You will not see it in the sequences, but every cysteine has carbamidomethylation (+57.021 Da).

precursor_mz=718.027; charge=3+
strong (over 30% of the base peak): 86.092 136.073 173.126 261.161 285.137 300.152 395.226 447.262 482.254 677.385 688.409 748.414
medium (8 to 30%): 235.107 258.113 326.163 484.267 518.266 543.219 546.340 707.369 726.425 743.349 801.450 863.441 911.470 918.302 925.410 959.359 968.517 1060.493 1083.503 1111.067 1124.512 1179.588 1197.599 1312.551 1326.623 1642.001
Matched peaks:
| m/z | ion |
|---|---|
| 261.161 | y3 |
| 447.262 | y5 |
| 546.340 | y6 |
| 677.385 | y7 |
| 748.414 | y8 |
| 911.470 | y9 |
| 968.517 | y10 |
| 1083.503 | y11 |
| 1326.623 | y13 |
| 300.152 | b3 |
| 395.226 | b4-18 |
| 136.073 | Imm-Y |
Peptide matches:
  EGLIVSINENDGYAMVSVGGK, probable, 90%
PTMs: none
Calculated monoisotopic mass: 2151.0518 Da
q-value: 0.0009
Protein match: Small ribosomal subunit protein bS1 (rpsA, Q9ZKF6)
Residues: 34-54
Species: Helicobacter pylori

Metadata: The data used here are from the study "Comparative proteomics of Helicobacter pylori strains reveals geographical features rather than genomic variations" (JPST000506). Proteins were proteolysed with trypsin.